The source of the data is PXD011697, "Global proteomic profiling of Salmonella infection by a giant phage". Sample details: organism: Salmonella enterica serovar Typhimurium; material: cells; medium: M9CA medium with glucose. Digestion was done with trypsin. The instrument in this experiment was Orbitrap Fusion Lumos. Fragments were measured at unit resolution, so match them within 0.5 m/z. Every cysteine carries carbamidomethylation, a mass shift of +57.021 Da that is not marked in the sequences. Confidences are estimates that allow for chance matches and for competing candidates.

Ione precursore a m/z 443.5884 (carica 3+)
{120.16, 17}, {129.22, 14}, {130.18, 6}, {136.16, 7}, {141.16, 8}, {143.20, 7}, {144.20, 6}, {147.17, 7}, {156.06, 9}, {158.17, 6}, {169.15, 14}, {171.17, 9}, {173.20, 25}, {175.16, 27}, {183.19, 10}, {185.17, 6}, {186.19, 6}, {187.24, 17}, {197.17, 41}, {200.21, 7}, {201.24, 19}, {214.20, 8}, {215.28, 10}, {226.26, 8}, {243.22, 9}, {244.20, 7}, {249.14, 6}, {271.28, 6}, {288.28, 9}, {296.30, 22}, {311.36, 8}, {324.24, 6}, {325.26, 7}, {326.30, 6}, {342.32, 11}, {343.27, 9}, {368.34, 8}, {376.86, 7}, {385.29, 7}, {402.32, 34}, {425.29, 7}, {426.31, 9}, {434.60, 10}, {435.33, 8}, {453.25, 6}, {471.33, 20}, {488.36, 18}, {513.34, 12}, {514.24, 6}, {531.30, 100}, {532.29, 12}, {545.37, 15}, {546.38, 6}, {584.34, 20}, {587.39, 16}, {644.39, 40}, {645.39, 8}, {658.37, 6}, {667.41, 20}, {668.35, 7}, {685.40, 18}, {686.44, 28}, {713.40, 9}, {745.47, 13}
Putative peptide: KNVELTIENIR (99%)
Elemental formula: C57H101N17O19
Calculated mass: 1327.7460 Da
Matched intensity: 45%
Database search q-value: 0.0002
Residues whose order the peaks leave open: K1-N2
Peak assignments: 158.17: y1-NH3 | 175.16: y1 | 215.28: a2 | 243.22: b2 | 288.28: y2 | 324.24: b3-H2O | 325.26: b3-NH3 | 342.32: b3 | 385.29: y3-NH3 | 402.32: y3 | 453.25: b4-H2O | 471.33: b4 | 513.34: y4-H2O | 531.30: y4 | 532.29: y4 isotope | 584.34: b5 | 644.39: y5 | 645.39: y5 isotope | 667.41: b6-H2O | 685.40: b6 | 745.47: y6